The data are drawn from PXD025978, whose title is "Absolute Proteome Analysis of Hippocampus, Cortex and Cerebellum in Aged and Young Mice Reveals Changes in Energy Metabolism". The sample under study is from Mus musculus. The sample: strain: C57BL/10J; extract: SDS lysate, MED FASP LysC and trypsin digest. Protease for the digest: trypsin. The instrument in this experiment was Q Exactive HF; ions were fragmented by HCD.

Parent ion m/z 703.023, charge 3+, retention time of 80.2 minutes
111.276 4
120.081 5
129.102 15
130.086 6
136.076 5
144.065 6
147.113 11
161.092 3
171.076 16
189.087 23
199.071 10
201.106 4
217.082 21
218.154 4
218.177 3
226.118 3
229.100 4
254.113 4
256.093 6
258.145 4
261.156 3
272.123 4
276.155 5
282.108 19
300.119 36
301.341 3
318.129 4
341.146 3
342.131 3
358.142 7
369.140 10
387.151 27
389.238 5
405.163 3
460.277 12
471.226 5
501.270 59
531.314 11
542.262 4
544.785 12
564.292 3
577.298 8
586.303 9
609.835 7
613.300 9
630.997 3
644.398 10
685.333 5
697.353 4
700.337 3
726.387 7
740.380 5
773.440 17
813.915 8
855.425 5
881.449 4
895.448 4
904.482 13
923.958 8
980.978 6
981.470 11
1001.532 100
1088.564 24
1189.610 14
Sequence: SEFRQNLGRMFIFYGNK [0.90]
Formula: C96H143N27O25S
Cleavages seen: 7 of 16
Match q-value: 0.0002
Protein: AP-2 complex subunit alpha-2 (Ap2a2, P17427)
Location: 728-744
Observed mass: 2106.047 Da
Order not fixed by the main ion series: S1-E2, F3-R9, M10-I12
Marked peaks: immonium F 120.08; y1-H2O 129.10; y1-NH3 130.09; immonium Y 136.08; y1 147.11; a2 189.09; b2-H2O 199.07; b2 217.08; y2 261.16; b9^2 544.79; y15^3 631.00; precursor-NH3^3 697.35; b12^2 740.38; b13^2 813.92; b14^2 895.45; b15^2 923.96; b16^2 980.98; b9 1088.56